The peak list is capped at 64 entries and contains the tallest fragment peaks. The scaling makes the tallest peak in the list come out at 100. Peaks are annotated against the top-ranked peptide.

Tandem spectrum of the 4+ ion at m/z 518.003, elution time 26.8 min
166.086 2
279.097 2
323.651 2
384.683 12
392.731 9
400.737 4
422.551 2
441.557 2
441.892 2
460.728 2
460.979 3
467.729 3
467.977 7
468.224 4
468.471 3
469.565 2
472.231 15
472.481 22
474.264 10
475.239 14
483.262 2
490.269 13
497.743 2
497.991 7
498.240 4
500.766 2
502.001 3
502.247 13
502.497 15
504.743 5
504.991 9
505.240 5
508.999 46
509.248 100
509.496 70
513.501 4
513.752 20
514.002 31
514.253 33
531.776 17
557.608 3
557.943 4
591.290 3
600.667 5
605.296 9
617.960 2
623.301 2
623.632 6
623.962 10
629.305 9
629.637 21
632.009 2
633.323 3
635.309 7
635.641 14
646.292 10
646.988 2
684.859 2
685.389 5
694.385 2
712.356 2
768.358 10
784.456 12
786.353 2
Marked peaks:
- y1, 166.086
- y6, 646.292
- y6^2, 323.651
- b9^2, 483.262
- b11^2, 633.323
- b11^3, 422.551
- b12^3, 441.557
- b13^2, 712.356
- b13^3, 475.239
- b18^3, 635.309
- y8-H2O, 786.353
- prec-H2O^4, 513.501
- prec-NH3^4, 513.752
- b12^3 iso1, 441.892
- prec-NH3^4 iso1, 514.002
- prec-NH3^4 iso2, 514.253
- b18^3 iso1, 635.641
ID: NPKPVRTGDWNGTGAHTNF - 90%
Modified residues: none | Molecular formula: C90H133N29O28 | Calculated mass: 2067.9875 Da | Backbone bonds with an ion: 5 of 18 | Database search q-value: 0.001 | Observed mass: 2067.983 Da

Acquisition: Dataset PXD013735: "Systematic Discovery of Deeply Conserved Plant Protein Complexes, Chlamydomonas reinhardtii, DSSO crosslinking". The sample was obtained from Chlamydomonas reinhardtii. Sample conditions: run type: fraction series; strain: UTEX 90; material: whole-cell native extract; treatment: DSSO crosslinking (0.5 mM, 1 hour); extract: size exclusion chromatography fraction of native extract; fraction: SEC fraction 6. The protease here was chymotrypsin. Instrument used: Orbitrap Fusion Lumos. Fragmentation used: CID.